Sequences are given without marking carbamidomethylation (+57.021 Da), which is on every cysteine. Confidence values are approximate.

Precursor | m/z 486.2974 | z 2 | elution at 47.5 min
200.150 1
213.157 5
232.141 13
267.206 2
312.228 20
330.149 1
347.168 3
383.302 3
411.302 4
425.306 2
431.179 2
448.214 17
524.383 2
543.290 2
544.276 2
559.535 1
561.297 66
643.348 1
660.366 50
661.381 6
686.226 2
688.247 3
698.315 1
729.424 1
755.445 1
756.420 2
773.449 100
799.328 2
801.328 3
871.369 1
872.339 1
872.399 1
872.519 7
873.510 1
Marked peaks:
y2	232.141
y3	347.168
y4	448.214
y5	561.297
y6	660.366
y7	773.449
y8	872.519
b3	312.228
b4	411.302
b5	524.383
y5-H2O	543.290
y5-NH3	544.276
y6-NH3	643.348
y7-H2O	755.445
y7-NH3	756.420
a4	383.302
Rank 1: VVLVLTDGR
Certainty: secure
Mods: none; Monoisotopic mass: 970.5811 Da; Precursor mass error: -0.9 ppm; Explained intensity: 89%; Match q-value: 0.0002; Order taken from the database: G8-R9

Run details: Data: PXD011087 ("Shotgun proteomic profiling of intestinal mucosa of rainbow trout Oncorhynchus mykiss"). The origin of the sample is Oncorhynchus mykiss. Sample details: material: posterior intestinal mucosa; treatment: Yersinia ruckeri biotype 1 (CSF007-82) bath exposure; time: 3 days post exposure; extract: FASP tryptic digest. Peptides were generated by digestion with trypsin. Spectra were acquired on TripleTOF 5600.